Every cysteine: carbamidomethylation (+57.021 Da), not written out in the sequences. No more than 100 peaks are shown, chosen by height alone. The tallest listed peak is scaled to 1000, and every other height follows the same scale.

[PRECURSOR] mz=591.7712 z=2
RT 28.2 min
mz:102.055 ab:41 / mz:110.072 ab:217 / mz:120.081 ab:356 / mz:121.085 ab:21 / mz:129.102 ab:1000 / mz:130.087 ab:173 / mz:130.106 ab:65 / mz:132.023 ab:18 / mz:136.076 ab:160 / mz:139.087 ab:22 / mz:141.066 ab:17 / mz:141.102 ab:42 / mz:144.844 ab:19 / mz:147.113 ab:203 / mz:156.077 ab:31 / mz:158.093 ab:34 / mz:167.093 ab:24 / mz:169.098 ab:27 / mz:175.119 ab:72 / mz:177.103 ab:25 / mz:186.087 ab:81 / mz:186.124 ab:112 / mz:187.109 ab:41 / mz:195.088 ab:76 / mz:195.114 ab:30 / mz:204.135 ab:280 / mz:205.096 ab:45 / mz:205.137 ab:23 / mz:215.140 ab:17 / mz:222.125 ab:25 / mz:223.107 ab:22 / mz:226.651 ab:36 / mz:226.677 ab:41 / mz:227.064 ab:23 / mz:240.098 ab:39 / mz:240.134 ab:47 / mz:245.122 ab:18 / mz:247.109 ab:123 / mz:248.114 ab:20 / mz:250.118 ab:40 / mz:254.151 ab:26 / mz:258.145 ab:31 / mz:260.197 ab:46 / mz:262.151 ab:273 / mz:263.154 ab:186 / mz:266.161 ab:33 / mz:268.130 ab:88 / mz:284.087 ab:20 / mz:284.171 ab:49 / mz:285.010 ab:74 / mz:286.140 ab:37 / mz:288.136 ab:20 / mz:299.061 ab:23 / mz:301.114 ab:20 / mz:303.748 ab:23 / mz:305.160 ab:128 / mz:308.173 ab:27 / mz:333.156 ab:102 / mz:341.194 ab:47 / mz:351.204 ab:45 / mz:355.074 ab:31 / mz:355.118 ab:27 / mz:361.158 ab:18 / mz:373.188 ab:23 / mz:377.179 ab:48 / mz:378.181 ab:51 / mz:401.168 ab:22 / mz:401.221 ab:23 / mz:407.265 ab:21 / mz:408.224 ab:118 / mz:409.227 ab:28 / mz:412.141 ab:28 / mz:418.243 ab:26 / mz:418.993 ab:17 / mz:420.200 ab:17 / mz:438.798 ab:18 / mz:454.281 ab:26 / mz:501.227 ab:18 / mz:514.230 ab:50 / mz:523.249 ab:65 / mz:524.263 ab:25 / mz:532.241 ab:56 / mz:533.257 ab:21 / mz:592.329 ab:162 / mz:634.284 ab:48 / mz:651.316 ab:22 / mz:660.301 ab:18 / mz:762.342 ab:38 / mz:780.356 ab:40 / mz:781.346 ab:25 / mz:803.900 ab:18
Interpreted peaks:
102.055 → immonium E
120.081 → immonium F
121.085 → immonium F iso1
129.102 → y1-18
130.087 → y1-17
130.106 → y1-18 iso1
136.076 → immonium Y
147.113 → y1
186.124 → y2-18
187.109 → y2-17
204.135 → y2
205.137 → y2 iso1
247.109 → a2
248.114 → a2 iso1
301.114 → internal-QDG
351.204 → y3
408.224 → y4
409.227 → y4 iso1
514.230 → b4-18
523.249 → y5
532.241 → b4
634.284 → y6-17
651.316 → y6
660.301 → b5
762.342 → y7-18
780.356 → y7
Hits:
  (pyro)-QYKEQDGFGK (prob. 85%)
  anything else (prob. 15%)
Calculated mass: 1181.5353 Da; Precursor mass error: -6.3 ppm; Bonds covered: 7 of 9; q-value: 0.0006; Neutral mass: 1181.528 Da; Residues the ladder does not order: Q1-K3

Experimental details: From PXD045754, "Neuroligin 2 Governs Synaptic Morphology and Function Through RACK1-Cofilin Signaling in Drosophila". The sample comes from Drosophila melanogaster. Sample conditions: extract: affinity pull-down. Proteolysis: trypsin. These are HCD spectra acquired on Q Exactive.